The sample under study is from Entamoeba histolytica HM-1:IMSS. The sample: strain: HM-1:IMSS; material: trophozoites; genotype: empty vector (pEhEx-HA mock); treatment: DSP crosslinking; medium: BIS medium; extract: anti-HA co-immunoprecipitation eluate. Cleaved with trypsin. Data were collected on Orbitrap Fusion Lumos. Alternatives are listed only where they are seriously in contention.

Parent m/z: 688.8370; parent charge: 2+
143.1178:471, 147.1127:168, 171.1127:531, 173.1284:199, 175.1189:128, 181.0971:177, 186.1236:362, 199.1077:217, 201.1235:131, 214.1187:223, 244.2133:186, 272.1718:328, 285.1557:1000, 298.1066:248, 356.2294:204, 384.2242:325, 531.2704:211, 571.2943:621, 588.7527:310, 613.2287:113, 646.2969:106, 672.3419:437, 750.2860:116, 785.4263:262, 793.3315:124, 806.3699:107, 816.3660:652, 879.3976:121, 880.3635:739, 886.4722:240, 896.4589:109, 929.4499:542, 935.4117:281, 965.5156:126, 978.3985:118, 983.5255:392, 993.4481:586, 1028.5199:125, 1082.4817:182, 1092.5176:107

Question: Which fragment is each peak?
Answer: {"175.1189": "y1 +R", "272.1718": "y2 +P", "531.2704": "y4 +C[Carbamidomethyl]V", "646.2969": "y5 +D", "793.3315": "y6 +M[Oxidation]", "880.3635": "y7 +S", "993.4481": "y8 +I", "1092.5176": "y9 +V", "171.1127": "b2 +GI", "285.1557": "b3 +N", "384.2242": "b4 +V", "816.3660": "y7-CH4SO", "929.4499": "y8-CH4SO", "1028.5199": "y9-CH4SO", "143.1178": "a2", "356.2294": "a4", "173.1284": "internal IS-CO", "186.1236": "internal NV-CO", "201.1235": "internal IS", "214.1187": "internal NV"}

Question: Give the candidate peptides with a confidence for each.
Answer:
1. GINVISM[Oxidation]DC[Carbamidomethyl]VPR (99%)

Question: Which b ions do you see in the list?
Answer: b2, b3 and b4.

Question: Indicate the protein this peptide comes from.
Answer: proton-translocating NAD(P)(+) transhydrogenase (EHI_055400, B1N4I3), residues 689 to 700 (shared; other genes: 1).